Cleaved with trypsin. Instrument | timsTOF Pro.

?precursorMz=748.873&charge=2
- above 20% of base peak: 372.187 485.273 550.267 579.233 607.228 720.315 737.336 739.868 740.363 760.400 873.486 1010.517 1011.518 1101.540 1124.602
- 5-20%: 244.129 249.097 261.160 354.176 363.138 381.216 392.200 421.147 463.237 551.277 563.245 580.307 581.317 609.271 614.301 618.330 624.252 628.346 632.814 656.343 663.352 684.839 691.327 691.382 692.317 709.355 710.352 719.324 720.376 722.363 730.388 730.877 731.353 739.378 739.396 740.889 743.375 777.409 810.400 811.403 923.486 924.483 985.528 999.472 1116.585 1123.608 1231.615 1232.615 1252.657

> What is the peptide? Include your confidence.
{"QHN(deam)GWLPLSAMNK": 0.99}

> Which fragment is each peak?
740.363,precursor-NH3++
760.400,y7+
739.868,precursor-H2O++
607.228,b5-NH3+
720.315,b6-NH3+
737.336,b6+
873.486,y8+
550.267,y5+
372.187,y7-NH3++
624.252,b5+
719.324,b6-H2O+
244.129,y2-NH3+
684.839,y12++
463.237,y4+
1116.585,y10+
421.147,b4-NH3+
261.160,y2+
663.352,y6+
249.097,b2-NH3+
1231.615,y11+
392.200,y3+
743.375,y7-NH3+
363.138,b3-H2O+
614.301,internal-PLSAMN